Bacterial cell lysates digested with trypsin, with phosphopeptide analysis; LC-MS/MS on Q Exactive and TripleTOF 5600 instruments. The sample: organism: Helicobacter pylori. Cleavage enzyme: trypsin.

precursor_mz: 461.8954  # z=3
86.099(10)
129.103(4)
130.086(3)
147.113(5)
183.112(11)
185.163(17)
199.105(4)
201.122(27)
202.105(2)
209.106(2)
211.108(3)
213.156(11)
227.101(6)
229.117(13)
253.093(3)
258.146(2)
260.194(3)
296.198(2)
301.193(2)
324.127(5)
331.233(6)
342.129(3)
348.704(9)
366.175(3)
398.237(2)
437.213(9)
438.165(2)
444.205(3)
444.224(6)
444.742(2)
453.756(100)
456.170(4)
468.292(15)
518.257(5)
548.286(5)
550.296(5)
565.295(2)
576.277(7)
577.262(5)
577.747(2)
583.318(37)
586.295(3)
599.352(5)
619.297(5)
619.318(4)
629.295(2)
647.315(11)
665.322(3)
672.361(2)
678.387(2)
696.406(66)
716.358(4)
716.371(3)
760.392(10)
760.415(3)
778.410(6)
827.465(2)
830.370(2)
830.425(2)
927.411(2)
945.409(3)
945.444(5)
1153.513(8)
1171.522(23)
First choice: LVPEN[+0.9840]GGPTNEQK (fairly confident)
Modifications: deamidation on N5; Monoisotopic mass: 1382.6678 Da; Precursor error: -2.5 ppm; Explained intensity: 15%; Cleavages seen: 4 of 12; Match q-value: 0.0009; Species: Helicobacter pylori; Residues whose order the peaks leave open: L1-V2, P3-G7, P8-T9, N10-Q12
Ion assignments: 129.103 (y_1-H2O+); 130.086 (y_1-NH3+); 147.113 (y_1+); 185.163 (a_2+); 258.146 (y_2-NH3+); 518.257 (y_4+); 577.262 (y_11-H2O++); 577.747 (y_11-NH3++); 716.358 (y_6+); 927.411 (y_9-H2O+); 1153.513 (y_11-H2O+); 1171.522 (y_11+)